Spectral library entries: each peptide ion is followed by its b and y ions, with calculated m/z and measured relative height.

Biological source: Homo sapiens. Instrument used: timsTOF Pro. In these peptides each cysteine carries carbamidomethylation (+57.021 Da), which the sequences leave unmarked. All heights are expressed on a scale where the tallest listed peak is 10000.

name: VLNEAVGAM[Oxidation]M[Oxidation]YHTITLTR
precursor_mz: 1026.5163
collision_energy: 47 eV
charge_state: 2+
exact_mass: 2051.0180
peaks:
  - [276.167, 6460, "y2"]
  - [327.203, 7085, "b3"]
  - [389.251, 2812, "y3"]
  - [456.245, 5625, "b4"]
  - [490.298, 10000, "y4"]
  - [527.282, 9585, "b5"]
  - [603.382, 5415, "y5"]
  - [626.351, 1042, "b6"]
  - [683.372, 1146, "b7"]
  - [704.430, 5210, "y6"]
  - [754.409, 1042, "b8"]
  - [841.489, 4792, "y7"]
  - [901.445, 8750, "b9"]
  - [1004.552, 6460, "y8"]
  - [1151.588, 2500, "y9"]
  - [1211.543, 2188, "b11"]
  - [1348.602, 3750, "b12"]
  - [1369.660, 2917, "y11"]
  - [1426.682, 1354, "y12"]
  - [1449.650, 5210, "b13"]
  - [1525.750, 3750, "y13"]

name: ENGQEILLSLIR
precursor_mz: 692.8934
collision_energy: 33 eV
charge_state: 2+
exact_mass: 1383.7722
peaks:
  - [244.093, 2065, "b2"]
  - [288.203, 3992, "y2"]
  - [301.114, 5303, "b3"]
  - [401.287, 3943, "y3"]
  - [429.173, 3145, "b4"]
  - [488.319, 7842, "y4"]
  - [558.215, 2441, "b5"]
  - [601.403, 3567, "y5"]
  - [671.299, 1971, "b6"]
  - [714.487, 8730, "y6"]
  - [784.384, 2019, "b7"]
  - [827.571, 10000, "y7"]
  - [956.614, 516, "y8"]
  - [984.500, 2159, "b9"]
  - [1084.672, 2534, "y9"]
  - [1141.694, 2207, "y10"]

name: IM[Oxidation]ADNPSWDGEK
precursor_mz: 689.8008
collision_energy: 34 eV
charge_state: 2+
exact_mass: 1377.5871
peaks:
  - [261.127, 2646, "b2"]
  - [276.155, 2544, "y2"]
  - [332.164, 4673, "b3"]
  - [333.177, 4846, "y3"]
  - [447.191, 1890, "b4"]
  - [448.204, 2200, "y4"]
  - [561.234, 2130, "b5"]
  - [634.283, 2302, "y5"]
  - [658.286, 1443, "b6"]
  - [721.315, 4778, "y6"]
  - [745.319, 928, "b7"]
  - [818.368, 10000, "y7"]
  - [932.411, 1375, "y8"]
  - [1047.438, 2715, "y9"]
  - [1118.475, 5635, "y10"]
  - [1265.510, 447, "y11"]

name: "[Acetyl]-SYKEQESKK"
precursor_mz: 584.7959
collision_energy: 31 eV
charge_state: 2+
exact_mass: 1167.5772
peaks:
  - [275.208, 3162, "y2"]
  - [362.240, 7812, "y3"]
  - [421.208, 3252, "b3"]
  - [491.282, 10000, "y4"]
  - [550.251, 1854, "b4"]
  - [619.341, 1307, "y5"]
  - [678.309, 5469, "b5"]
  - [748.384, 395, "y6"]
  - [807.352, 3831, "b6"]
  - [894.384, 1489, "b7"]
  - [1022.479, 4133, "b8"]
  - [1039.542, 1398, "y8"]